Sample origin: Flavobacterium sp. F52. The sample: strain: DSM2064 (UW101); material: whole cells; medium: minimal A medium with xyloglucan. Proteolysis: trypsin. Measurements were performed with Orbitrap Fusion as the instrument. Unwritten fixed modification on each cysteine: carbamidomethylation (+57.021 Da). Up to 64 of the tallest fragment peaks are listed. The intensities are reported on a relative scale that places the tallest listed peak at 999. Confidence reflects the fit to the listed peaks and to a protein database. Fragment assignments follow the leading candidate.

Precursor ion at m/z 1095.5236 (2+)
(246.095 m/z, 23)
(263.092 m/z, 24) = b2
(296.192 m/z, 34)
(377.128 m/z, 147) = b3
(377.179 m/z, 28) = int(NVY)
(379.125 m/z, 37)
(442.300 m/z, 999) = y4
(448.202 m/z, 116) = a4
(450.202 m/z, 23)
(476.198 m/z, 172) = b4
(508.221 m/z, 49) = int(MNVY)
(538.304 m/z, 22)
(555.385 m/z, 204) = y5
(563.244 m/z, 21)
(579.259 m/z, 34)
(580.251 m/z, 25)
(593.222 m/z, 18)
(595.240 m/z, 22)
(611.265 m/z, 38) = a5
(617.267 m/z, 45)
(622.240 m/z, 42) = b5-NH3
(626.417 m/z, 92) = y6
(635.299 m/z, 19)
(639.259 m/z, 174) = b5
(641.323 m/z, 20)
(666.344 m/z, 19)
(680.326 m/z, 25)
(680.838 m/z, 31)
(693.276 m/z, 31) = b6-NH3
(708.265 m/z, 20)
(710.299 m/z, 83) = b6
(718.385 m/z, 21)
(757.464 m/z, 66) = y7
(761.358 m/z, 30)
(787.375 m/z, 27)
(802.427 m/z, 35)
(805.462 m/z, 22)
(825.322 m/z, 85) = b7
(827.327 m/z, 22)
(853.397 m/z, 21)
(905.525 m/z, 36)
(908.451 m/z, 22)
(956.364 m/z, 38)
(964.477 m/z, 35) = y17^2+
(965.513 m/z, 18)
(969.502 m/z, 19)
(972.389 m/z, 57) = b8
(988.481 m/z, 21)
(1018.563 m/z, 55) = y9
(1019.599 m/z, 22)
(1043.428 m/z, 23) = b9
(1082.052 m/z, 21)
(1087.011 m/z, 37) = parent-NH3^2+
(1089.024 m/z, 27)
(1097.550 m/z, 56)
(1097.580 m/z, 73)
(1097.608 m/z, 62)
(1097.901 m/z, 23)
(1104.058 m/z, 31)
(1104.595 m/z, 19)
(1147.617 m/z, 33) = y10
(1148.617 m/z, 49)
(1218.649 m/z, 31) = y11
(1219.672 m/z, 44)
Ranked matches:
* MMNVYADFAENFMAIPVVK, confident
Modified residues: none
Calculated mass: 2189.0359 Da
Cleavages seen: 13 of 18
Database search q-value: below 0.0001
From protein: Proline--tRNA ligase (proS, A0A444W486)
Position in protein: 191-209
Neutral mass: 2189.033 Da
Order not shown by the fragments: N11-F12, P16-K19